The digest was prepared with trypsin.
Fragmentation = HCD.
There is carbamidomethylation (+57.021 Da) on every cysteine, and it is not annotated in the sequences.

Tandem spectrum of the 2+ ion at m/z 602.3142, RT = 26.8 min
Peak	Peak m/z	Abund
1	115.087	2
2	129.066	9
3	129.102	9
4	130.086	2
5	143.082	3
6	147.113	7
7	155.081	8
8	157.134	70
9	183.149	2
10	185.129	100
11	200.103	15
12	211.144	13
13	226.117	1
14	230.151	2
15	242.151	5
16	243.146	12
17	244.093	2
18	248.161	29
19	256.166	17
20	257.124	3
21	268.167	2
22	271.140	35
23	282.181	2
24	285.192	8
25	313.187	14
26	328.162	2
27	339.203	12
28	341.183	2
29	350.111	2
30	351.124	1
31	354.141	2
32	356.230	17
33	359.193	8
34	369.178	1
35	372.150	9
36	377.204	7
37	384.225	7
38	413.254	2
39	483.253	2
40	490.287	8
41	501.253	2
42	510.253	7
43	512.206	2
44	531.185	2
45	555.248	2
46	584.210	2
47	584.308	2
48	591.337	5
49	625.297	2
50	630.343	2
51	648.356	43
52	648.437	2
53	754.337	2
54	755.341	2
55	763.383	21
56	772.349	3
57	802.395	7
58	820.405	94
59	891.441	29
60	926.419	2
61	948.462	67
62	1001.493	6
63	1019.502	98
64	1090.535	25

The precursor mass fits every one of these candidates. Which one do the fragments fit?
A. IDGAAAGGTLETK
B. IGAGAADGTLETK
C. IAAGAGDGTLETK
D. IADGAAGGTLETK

C, i.e. IAAGAGDGTLETK.

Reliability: very high
Peak assignments: 115.087 int(AA-CO), 129.066 int(AG), 129.102 y_1-H2O, 130.086 y_1-NH3, 143.082 int(AA), 147.113 y_1, 157.134 a_2, 185.129 b_2, 200.103 int(AAG), 230.151 y_2-H2O, 244.093 int(AGD), 248.161 y_2, 256.166 b_3, 257.124 int(AGAG), 271.140 int(AAGA), 285.192 a_4, 313.187 b_4, 356.230 a_5, 359.193 y_3-H2O, 377.204 y_3, 384.225 b_5, 490.287 y_4, 501.253 y_11-H2O 2+, 510.253 y_11 2+, 591.337 y_5, 630.343 y_6-H2O, 648.356 y_6, 763.383 y_7, 802.395 y_8-H2O, 820.405 y_8, 891.441 y_9, 948.462 y_10, 1001.493 y_11-H2O, 1019.502 y_11, 1090.535 y_12